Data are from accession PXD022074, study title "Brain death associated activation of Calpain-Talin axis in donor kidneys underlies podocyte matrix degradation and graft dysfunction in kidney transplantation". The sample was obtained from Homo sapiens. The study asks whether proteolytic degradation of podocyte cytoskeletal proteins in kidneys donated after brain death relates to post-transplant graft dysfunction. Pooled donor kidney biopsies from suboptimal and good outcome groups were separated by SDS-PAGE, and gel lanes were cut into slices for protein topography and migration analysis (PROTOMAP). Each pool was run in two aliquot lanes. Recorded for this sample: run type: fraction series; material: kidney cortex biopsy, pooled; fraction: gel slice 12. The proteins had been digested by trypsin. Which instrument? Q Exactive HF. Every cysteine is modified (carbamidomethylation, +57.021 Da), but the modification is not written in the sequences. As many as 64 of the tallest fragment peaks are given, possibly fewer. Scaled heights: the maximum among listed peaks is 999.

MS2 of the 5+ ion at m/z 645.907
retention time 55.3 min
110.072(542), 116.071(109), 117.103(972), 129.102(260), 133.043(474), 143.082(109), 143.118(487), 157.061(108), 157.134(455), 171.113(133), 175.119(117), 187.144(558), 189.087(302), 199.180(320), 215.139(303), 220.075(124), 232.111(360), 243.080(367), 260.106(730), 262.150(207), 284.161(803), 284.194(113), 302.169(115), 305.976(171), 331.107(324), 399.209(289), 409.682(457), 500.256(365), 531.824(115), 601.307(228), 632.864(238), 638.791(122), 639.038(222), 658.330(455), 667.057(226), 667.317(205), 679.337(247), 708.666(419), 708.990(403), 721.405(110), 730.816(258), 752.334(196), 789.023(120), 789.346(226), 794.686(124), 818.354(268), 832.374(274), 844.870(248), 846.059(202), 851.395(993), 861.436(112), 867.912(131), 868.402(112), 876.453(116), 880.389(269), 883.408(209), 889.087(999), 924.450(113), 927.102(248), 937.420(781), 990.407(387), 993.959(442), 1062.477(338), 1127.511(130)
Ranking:
1. VCSTLLGLEEHLNALDRAAGDGDCGTTHSR, 0.99
Mods: only the fixed ones; Formula: C130H213N43O49S2; Share of listed intensity explained: 65%; Bonds covered: 19 of 29; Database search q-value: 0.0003; Observed mass: 3224.499 Da; Residues whose order the peaks leave open: V1-C2, S3-L5, L15-D16, R17-D21, G22-D23
Ion assignments:
889.087 y25+++
851.395 y24+++
284.161 int(STL-H2O)
937.420 y18++
260.106 b2+
187.144 int(TL-CO)
110.072 Imm-H
143.118 int(LG-CO)
133.043 Imm-C(cam)
409.682 y7++
658.330 y6+
993.959 y19++
708.666 y20+++
990.407 y9+
500.256 y4+
232.111 a2+
1062.477 y20++
215.139 int(TL)
189.087 int(ST)
399.209 y3+
832.374 y23+++
880.389 y17++
818.354 y7+
730.816 y14++
844.870 y16++
601.307 y5+
262.150 y2+
171.113 int(LG)
794.686 y22+++
175.119 y1+
302.169 int(STL)
284.194 int(LLG)
143.082 int(AA)